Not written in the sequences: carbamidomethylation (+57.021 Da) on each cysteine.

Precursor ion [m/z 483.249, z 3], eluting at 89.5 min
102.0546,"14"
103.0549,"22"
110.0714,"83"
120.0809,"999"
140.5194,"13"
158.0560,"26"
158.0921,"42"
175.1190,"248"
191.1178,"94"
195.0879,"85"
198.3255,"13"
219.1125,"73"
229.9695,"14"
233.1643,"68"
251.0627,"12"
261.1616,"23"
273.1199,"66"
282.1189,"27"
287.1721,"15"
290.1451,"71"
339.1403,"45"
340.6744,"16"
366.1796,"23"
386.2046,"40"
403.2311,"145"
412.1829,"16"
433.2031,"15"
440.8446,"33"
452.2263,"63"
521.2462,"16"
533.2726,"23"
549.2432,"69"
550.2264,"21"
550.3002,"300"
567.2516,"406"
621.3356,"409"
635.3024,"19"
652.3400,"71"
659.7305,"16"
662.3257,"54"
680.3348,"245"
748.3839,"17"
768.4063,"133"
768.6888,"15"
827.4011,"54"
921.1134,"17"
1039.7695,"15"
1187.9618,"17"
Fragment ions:
imm. H 110.0714
imm. F 120.0809
y1-NH3 158.0921
y1 175.1190
internal-FA-CO 191.1178
b2 195.0879
internal-FA 219.1125
internal-LF-CO 233.1643
internal-LF 261.1616
y2-NH3 273.1199
b3 282.1189
y2 290.1451
b4 339.1403
b7++ 340.6744
internal-FAF 366.1796
y3-NH3 386.2046
y3 403.2311
b5 452.2263
y4-NH3 533.2726
b6-H2O 549.2432
y4 550.3002
b6 567.2516
y5 621.3356
a7 652.3400
b7-H2O 662.3257
b7 680.3348
y6 768.4063
b8 827.4011
Top candidate: HGSGLDLFAFIDR
Conf.: 99%
Alternatives: -
Modified residues: none; Molecular formula: C66H98N18O19; Calculated mass: 1446.7256 Da; Intensity explained: 92%; Bond coverage: 11 of 12; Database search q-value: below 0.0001; Protein: PAS domain-containing serine/threonine-protein kinase (PASK, Q96RG2); Protein positions: 1084-1096; Residues the ladder does not order: H1-G2

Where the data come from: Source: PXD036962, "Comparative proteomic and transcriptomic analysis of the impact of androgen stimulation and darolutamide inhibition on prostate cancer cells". The sample was taken from Homo sapiens. Androgen-sensitive VCaP prostate cancer cells were stimulated with the synthetic androgen R1881 and treated with the AR antagonist darolutamide, and profiled by label-free proteomics at two time points. The study compares protein responses with transcript responses to androgen stimulation and AR inhibition. Conditions of this sample: strain: VCaP; material: prostate cancer cell line. Proteolytic enzyme: trypsin. Acquired on Q Exactive Plus with HCD.